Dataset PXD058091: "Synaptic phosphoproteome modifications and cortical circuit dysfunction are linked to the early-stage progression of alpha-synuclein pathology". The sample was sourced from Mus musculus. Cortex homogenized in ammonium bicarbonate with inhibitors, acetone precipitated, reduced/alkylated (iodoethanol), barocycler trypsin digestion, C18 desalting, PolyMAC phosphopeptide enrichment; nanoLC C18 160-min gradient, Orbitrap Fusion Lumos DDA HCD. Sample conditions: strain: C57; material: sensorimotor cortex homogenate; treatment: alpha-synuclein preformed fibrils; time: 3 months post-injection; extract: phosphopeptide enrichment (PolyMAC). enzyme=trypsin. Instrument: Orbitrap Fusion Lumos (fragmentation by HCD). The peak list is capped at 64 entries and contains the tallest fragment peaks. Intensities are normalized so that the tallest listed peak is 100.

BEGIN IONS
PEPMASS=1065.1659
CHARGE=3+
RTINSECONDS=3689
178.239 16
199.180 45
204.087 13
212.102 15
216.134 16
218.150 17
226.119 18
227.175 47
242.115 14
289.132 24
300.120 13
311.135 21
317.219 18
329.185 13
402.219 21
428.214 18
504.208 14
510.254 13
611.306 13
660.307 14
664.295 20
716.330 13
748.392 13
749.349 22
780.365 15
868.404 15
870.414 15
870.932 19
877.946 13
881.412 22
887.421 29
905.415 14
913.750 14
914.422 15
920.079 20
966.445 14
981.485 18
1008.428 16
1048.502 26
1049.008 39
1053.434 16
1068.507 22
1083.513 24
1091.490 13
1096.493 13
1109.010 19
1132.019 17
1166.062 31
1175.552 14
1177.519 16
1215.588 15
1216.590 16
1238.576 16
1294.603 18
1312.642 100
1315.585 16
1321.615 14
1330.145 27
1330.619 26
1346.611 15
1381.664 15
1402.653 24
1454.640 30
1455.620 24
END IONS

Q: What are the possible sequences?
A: C[+57.0215]KLEEMGFKDTDPDSKPFSLQETYEAK (99%)

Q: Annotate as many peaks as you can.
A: 218.150: y2, 510.254: y4, 611.306: y5, 868.404: y7, 981.485: y8, 1068.507: y9, 1215.588: y10, 1312.642: y11, 870.414: y15²⁺, 289.132: b2, 402.219: b3, 660.307: b5, 1238.576: b10, 1454.640: b12, 329.185: y3-H2O, 1321.615: b11-H2O, 300.120: int PDS, 428.214: int PDSK, 1216.590: y10 isotope

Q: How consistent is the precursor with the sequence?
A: That is an error of +4.0 ppm, since the calculated m/z is 1065.1617.